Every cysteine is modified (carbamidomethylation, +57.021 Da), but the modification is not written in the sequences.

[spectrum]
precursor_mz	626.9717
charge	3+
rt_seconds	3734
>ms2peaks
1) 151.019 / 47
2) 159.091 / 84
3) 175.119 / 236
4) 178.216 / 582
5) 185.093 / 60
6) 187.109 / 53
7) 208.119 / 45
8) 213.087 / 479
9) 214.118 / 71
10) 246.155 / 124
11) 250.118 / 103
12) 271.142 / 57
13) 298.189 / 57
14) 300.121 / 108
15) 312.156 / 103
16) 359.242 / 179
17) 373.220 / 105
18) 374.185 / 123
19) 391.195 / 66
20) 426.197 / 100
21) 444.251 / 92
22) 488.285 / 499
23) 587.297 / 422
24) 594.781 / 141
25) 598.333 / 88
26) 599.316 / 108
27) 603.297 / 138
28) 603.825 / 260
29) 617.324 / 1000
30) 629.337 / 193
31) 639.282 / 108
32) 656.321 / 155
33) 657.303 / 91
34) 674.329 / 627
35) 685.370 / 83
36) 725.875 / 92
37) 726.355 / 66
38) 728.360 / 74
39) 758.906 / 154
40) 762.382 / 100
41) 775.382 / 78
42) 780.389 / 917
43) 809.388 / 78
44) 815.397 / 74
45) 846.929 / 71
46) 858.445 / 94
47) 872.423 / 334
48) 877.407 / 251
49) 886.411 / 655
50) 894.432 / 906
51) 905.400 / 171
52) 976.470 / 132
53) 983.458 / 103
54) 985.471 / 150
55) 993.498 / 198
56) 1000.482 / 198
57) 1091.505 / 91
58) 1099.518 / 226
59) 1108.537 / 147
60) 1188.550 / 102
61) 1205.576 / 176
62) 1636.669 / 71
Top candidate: K(+114.04)MNVSPDVNYEELAR
Chance of being right: 99%
Mods: a diglycine remnant of ubiquitin on K1
Theoretical neutral mass: 1877.8942 Da
Mass error: -0.5 ppm
Intensity explained: 71%
Source protein: 26S proteasome regulatory subunit 6A (PSMC3, P17980)
Position in protein: 372-386
Protein's organism: Homo sapiens
Stretches of unproven order: K1-M2, N3-V4
Identified fragments: {"y1": 175.119, "internal SP": 185.093, "internal VS": 187.109, "internal PD": 213.087, "internal NV": 214.118, "y2": 246.155, "internal SPD": 300.121, "internal PDV": 312.156, "y3": 359.242, "b2": 374.185, "internal PDVN": 426.197, "y4": 488.285, "b4": 587.297, "y10-NH3^2": 594.781, "y5-H2O": 599.316, "y10^2": 603.297, "y5": 617.324, "b5-H2O": 656.321, "b5-NH3": 657.303, "b5": 674.329, "y6-H2O": 762.382, "y6": 780.389, "y7-NH3": 877.407, "b7": 886.411, "y7": 894.432, "y8-NH3": 976.470, "b8": 985.471, "y8": 993.498, "y9-NH3": 1091.505, "b9": 1099.518, "y9": 1108.537, "y10-NH3": 1188.550, "y10": 1205.576}

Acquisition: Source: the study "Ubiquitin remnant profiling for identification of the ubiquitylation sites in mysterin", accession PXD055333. The sample comes from Homo sapiens. The sample: strain: HEK293T; material: cells; genotype: mysterin RZ finger mutant (H4509A) overexpression; extract: K-ε-GG ubiquitin remnant peptide enrichment. For digestion, trypsin was used. MS instrument: Orbitrap Fusion Lumos | fragmentation: HCD.